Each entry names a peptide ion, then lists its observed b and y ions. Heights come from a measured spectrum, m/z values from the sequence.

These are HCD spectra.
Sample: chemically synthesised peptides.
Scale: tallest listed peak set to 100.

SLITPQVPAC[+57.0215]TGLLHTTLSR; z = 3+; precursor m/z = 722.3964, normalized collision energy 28
175.1190  2 y1
201.1234  30 b2
262.1510  1 y2
314.2074  23 b3
415.2551  26 b4
476.2827  3 y4
577.3304  8 y5
629.8323  5 y11^2
665.3508  3 y12^2
713.8772  100 y13^2
714.3893  68 y6
739.4349  2 b7
763.4114  25 y14^2
827.4734  9 y7
875.9670  100 y16^2
926.4909  26 y17^2
983.0330  4 y18^2
997.5789  5 y9
1098.6266  4 y10
1329.6943  2 y12
1426.7471  35 y13
1525.8156  3 y14

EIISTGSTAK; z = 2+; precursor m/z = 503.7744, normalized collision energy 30
243.1339  41 b2
282.6530  1 y6^2
319.1976  6 y3
356.2180  4 b3
382.7111  5 y8^2
406.2296  5 y4
463.2511  29 y5
564.2988  30 y6
651.3308  100 y7
764.4149  63 y8
877.4989  1 y9

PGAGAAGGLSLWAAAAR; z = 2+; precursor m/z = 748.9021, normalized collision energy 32
155.0815  25 b2
175.1190  11 y1
226.1186  30 b3
246.1561  3 y2
283.1401  31 b4
317.1932  7 y3
354.1772  43 b5
388.2303  9 y4
425.2143  28 b6
459.2674  16 y5
482.2358  4 b7
539.2573  4 b8
645.3467  24 y6
652.3413  10 b9
739.3734  5 b10
758.4308  14 y7
845.4628  46 y8
852.4574  3 b11
958.5469  14 y9
1015.5684  31 y10
1038.5367  1 b12
1072.5898  100 y11
1109.5739  1 b13
1143.6270  72 y12
1214.6641  17 y13
1271.6855  23 y14
1342.7227  8 y15
1399.7440  10 y16

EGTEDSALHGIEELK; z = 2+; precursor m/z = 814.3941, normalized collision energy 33
147.1128  57 y1
187.0713  13 b2
260.1969  62 y2
288.1190  16 b3
389.2395  15 y3
413.2269  7 y7^2
417.1616  4 b4
469.7689  1 y8^2
505.2875  2 y9^2
518.2820  28 y4
532.1885  7 b5
548.8035  13 y10^2
606.3170  9 y11^2
619.2206  3 b6
620.2780  2 b12^2
631.3661  11 y5
670.8383  9 y12^2
684.7993  2 b13^2
688.3876  86 y6
690.2577  8 b7
721.3621  11 y13^2
749.8728  12 y14^2
803.3417  5 b8
825.4465  100 y7
938.5306  37 y8
940.4007  16 b9
997.4221  10 b10
1009.5677  26 y9
1096.5997  37 y10
1110.5062  9 b11
1211.6266  32 y11
1239.5488  14 b12
1340.6692  12 y12
1368.5914  18 b13
1441.7169  1 y13
1481.6754  7 b14

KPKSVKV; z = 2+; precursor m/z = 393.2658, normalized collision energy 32
118.0863  33 y1
226.1550  59 b2
246.1812  35 y2
270.6788  7 b5^2
329.2183  26 y6^2
334.7263  7 b6^2
345.2496  9 y3
354.2500  9 b3
432.2816  28 y4
540.3504  87 b5
560.3766  26 y5
657.4294  100 y6
668.4454  15 b6